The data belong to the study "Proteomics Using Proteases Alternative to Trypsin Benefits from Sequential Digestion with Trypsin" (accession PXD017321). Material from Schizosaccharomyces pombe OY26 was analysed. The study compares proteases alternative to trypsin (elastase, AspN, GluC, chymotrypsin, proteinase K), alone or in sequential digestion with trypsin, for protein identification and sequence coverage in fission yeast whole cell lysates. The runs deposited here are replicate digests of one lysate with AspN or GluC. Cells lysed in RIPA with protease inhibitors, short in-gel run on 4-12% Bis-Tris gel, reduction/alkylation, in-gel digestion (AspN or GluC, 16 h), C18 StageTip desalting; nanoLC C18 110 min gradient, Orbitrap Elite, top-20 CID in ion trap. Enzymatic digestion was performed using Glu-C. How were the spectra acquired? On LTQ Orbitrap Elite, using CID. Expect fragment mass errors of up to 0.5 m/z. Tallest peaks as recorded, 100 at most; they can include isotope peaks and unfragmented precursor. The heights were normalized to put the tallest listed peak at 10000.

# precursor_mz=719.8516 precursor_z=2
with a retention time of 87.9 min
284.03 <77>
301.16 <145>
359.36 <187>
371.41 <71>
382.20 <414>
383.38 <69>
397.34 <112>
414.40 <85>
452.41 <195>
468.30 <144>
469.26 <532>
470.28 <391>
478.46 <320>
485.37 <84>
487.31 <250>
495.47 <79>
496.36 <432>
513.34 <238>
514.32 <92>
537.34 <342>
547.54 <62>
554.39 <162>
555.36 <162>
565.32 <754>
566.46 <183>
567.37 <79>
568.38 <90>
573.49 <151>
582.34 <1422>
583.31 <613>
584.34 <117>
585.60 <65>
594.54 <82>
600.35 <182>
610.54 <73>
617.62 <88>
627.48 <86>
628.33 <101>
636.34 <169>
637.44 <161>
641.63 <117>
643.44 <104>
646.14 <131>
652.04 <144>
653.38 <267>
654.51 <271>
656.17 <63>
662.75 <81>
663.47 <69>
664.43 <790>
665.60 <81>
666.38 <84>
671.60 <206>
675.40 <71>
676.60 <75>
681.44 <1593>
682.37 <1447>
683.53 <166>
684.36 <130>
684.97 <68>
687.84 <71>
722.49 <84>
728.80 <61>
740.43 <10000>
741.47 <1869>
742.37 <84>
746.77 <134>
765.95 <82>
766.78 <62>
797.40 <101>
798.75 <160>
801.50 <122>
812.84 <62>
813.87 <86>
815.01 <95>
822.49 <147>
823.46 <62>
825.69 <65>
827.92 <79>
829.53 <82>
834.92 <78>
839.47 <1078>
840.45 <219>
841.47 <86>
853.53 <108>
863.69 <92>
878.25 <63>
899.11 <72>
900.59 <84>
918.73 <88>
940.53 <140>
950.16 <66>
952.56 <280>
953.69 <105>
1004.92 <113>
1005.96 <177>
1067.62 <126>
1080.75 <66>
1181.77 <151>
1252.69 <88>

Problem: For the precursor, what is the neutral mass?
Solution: It comes to 1437.689 Da, via (m/z − 1.00728) × 2.

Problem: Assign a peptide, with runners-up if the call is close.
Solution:
1. SVANDLVPFHPNE [very strong]

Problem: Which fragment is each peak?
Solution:
y6 740.43
y6 13C 741.47
b7-H2O 681.44
b6-H2O 582.34
y7 839.47
b5-H2O 469.26
y4 496.36
y8 952.56
b5 487.31
y7 13C 840.45
a7 671.60
y8 13C 953.69

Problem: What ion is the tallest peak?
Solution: The signal at m/z 740.43 corresponds to y6, namely the last 6 residues (PFHPNE), charge 1+.